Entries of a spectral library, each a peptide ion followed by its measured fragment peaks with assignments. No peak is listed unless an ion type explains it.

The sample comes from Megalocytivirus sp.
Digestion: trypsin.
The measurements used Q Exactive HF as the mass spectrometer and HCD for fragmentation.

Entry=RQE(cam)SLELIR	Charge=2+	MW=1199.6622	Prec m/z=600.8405
157.109 [22][y1-18] 158.092 [14][y1-17] 175.120 [87][y1]
271.176 [13][y2-17] 401.286 [26][y3] 591.832 [7][precursor-18(2+)]
592.326 [100][precursor-17(2+)] 671.349 [8][b5] 730.449 [16][y6]
772.396 [7][a6] 783.364 [15][b6-17] 800.391 [50][b6]
896.451 [8][b7-17] 913.474 [34][b7] 916.509 [11][y7]
998.561 [20][a8] 1026.564 [18][b8] 1027.546 [11][y8-17]
1044.570 [18][y8]
Probability: 90%

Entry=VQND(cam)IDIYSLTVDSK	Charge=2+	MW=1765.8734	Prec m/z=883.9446
129.103 [70][y1-18] 130.087 [23][y1-17] 136.076 [36][imm. Y]
147.113 [38][y1] 200.139 [18][a2] 201.123 [18][int SL]
211.108 [55][b2-17] 216.134 [13][y2-18] 228.134 [100][b2]
234.145 [67][y2] 243.109 [20][int QN] 287.099 [99][int ND(cam)]
342.178 [19][b3] 349.172 [52][y3] 400.183 [29][int ND(cam)I]
401.168 [14][int D(cam)ID] 448.241 [32][y4] 514.224 [41][b4]
515.210 [29][int ND(cam)ID] 549.289 [67][y5] 662.375 [23][y6]
749.405 [70][y7] 912.470 [78][y8] 1025.546 [32][y9]
1140.581 [98][y10] 1253.661 [22][y11] 1425.705 [18][y12]
Probability: 90%

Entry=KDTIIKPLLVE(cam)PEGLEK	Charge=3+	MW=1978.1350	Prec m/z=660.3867
129.102 [100][y1-18] 130.087 [16][y1-17] 147.113 [25][y1]
226.119 [13][b2-18] 227.102 [9][b2-17] 244.128 [19][b2]
258.144 [14][y2-18] 276.156 [9][y2] 284.122 [11][int PEG]
312.155 [11][int DTI-18] 324.228 [11][int PLL] 330.165 [13][int DTI]
397.207 [7][int PEGL] 446.260 [16][y4] 452.320 [7][int IIKP]
458.257 [7][b4] 526.251 [9][int PEGLE] 571.346 [11][b5]
672.357 [66][y6] 840.403 [6][y7-18] 858.423 [15][y7]
957.489 [18][y8] 1070.574 [10][y9] 1280.711 [18][y11]
Probability: 90%